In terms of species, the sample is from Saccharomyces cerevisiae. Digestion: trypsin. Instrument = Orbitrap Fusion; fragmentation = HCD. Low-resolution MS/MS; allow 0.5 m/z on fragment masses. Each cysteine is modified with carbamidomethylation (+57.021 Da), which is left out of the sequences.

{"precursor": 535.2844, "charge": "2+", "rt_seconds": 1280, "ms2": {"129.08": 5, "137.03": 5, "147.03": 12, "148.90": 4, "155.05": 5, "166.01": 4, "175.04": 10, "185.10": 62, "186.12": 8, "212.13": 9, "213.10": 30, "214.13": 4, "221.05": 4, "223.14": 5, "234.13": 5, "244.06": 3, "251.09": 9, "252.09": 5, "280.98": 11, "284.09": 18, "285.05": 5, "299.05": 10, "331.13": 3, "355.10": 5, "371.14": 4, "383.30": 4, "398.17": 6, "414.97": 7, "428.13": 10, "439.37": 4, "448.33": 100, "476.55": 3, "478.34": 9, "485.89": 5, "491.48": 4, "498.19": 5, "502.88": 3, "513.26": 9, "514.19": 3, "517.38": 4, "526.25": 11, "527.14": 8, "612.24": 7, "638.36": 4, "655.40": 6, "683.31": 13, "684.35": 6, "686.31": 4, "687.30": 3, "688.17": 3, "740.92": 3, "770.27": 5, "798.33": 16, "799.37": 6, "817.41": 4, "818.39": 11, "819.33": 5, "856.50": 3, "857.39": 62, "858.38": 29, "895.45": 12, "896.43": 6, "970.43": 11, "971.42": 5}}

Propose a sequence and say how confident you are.
VLSDQVGSEK(+8)
Estimated confidence: 99%

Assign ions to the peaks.
155.05 [y(1)], 284.09 [y(2)], 371.14 [y(3)], 428.13 [y(4)], 655.40 [y(6)], 770.27 [y(7)], 857.39 [y(8)], 970.43 [y(9)], 213.10 [b(2)], 137.03 [y(1)-H2O], 185.10 [a(2)], 858.38 [y(8) 13C], 971.42 [y(9) 13C]

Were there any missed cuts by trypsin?
No missed sites.